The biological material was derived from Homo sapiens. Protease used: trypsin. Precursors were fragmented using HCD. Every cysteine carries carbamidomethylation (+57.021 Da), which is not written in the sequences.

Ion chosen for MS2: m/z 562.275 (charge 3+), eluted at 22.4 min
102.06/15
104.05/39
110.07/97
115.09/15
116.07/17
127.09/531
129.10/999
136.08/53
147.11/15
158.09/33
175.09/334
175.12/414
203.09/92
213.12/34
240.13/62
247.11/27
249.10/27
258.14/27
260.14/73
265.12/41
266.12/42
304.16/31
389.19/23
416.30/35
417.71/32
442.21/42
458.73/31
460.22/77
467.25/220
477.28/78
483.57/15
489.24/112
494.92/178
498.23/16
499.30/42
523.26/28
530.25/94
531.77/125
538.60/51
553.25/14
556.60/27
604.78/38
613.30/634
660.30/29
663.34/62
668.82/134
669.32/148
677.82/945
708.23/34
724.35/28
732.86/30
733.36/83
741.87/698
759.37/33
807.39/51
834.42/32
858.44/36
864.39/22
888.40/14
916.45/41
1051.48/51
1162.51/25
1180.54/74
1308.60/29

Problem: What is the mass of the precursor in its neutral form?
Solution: The calculation (m/z − 1.00728) × 3 returns 1683.803 Da.

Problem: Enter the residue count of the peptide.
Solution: 15 amino acid residues.

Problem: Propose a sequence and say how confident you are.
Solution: AMKEYEGGRGESSKR [0.99]

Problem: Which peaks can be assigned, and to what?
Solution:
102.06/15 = imm(E)
104.05/39 = imm(M)
110.07/97 = none
115.09/15 = none
116.07/17 = none
127.09/531 = none
129.10/999 = none
136.08/53 = imm(Y)
147.11/15 = none
158.09/33 = y1-NH3
175.09/334 = a2
175.12/414 = y1
203.09/92 = b2
213.12/34 = none
240.13/62 = internal KE-H2O
247.11/27 = none
249.10/27 = none
258.14/27 = internal KE
260.14/73 = internal MK
265.12/41 = none
266.12/42 = none
304.16/31 = none
389.19/23 = none
416.30/35 = none
417.71/32 = none
442.21/42 = b4-H2O
458.73/31 = y9-NH3^2
460.22/77 = b4
467.25/220 = y9^2
477.28/78 = y4
483.57/15 = none
489.24/112 = none
494.92/178 = y13^3
498.23/16 = none
499.30/42 = none
523.26/28 = y10-NH3^2
530.25/94 = none
531.77/125 = y10^2
538.60/51 = y14^3
553.25/14 = none
556.60/27 = parent-NH3^3
604.78/38 = none
613.30/634 = y11^2
660.30/29 = none
663.34/62 = y6
668.82/134 = y12-H2O^2
669.32/148 = y12-NH3^2
677.82/945 = y12^2
708.23/34 = none
724.35/28 = none
732.86/30 = none
733.36/83 = y13-NH3^2
741.87/698 = y13^2
759.37/33 = none
807.39/51 = y14^2
834.42/32 = none
858.44/36 = none
864.39/22 = none
888.40/14 = none
916.45/41 = none
1051.48/51 = none
1162.51/25 = none
1180.54/74 = none
1308.60/29 = none